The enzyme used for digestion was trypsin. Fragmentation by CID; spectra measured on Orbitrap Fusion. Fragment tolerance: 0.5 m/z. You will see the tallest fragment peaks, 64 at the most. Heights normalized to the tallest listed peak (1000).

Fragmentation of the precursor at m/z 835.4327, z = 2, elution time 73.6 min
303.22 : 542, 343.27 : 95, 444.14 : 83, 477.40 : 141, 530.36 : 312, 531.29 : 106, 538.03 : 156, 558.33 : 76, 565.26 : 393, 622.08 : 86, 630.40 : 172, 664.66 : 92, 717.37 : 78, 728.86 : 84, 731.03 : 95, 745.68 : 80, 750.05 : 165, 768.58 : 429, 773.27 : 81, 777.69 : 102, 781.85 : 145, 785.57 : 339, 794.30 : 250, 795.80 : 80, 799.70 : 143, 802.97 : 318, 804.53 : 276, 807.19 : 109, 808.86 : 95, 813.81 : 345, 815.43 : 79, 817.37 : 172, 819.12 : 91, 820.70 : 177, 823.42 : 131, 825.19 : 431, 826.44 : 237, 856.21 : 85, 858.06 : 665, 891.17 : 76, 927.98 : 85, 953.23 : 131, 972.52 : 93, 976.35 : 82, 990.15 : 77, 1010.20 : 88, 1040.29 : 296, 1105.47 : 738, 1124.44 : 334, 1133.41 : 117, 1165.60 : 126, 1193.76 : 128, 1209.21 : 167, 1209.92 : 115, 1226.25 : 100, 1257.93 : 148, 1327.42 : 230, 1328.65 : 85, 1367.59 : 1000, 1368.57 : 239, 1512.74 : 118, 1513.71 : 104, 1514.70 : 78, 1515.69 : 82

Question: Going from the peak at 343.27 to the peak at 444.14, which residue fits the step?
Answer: Observed difference: 100.87. Matching residue: threonine (T). Residue mass: 101.05.

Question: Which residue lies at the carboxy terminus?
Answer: Arginine (R).

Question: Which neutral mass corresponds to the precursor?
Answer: It is 1668.851 Da, since (m/z − 1.00728) × 2 gives that value.

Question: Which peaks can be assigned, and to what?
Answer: 1367.59 = b11; 1105.47 = b9; 303.22 = y2; 565.26 = y4; 1040.29 = y9; 804.53 = b6; 1368.57 = b11 M+1; 1327.42 = y12; 630.40 = b4; 477.40 = y8²⁺; 953.23 = y8; 343.27 = b1; 972.52 = b8-H2O; 444.14 = b2; 717.37 = b5; 891.17 = b7

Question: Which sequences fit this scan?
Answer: [+229.1629]-LTSVSSSVDFDQR
Reliability: high